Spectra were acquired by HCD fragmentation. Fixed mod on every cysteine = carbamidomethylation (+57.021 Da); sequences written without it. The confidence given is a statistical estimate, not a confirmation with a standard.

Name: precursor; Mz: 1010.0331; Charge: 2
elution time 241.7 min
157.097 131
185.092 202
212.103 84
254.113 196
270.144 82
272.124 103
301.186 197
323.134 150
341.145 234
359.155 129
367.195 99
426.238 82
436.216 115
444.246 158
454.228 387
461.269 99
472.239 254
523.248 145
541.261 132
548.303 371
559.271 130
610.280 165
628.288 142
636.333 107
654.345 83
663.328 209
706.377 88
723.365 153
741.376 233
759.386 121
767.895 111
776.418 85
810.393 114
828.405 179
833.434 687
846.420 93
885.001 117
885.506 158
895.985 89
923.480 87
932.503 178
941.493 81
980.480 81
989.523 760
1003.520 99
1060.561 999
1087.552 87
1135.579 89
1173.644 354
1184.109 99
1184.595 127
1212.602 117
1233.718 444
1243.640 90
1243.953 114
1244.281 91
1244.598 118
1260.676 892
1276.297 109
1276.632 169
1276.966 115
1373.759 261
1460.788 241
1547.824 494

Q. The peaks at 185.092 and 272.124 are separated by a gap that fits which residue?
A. Delta = 87.032; match: serine (S) (residue mass 87.032).

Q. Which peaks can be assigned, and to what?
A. 461.269 [y(4)] | 548.303 [y(5)] | 663.328 [y(6)] | 776.418 [y(7)] | 833.434 [y(8)] | 932.503 [y(9)] | 989.523 [y(10)] | 1060.561 [y(11)] | 1173.644 [y(12)] | 1260.676 [y(13)] | 1373.759 [y(14)] | 1460.788 [y(15)] | 1547.824 [y(16)] | 185.092 [b(2)] | 272.124 [b(3)] | 359.155 [b(4)] | 472.239 [b(5)] | 559.271 [b(6)] | 759.386 [b(8)] | 846.420 [b(9)] | 1087.552 [b(12)] | 1243.640 [b(14)] | 444.246 [y(4)-NH3] | 254.113 [b(3)-H2O] | 341.145 [b(4)-H2O] | 454.228 [b(5)-H2O] | 541.261 [b(6)-H2O] | 628.288 [b(7)-H2O] | 741.376 [b(8)-H2O] | 828.405 [b(9)-H2O] | 941.493 [b(10)-H2O] | 157.097 [a(2)]

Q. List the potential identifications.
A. SPSSLSSLSIAGVGLDSSNLK (confident, 99%)

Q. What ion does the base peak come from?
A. m/z 1060.561 represents y(11), namely the last 11 residues (AGVGLDSSNLK), charge 1+.

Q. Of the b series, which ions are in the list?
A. b2, b3, b4, b5, b6, b8, b9, b12 and b14.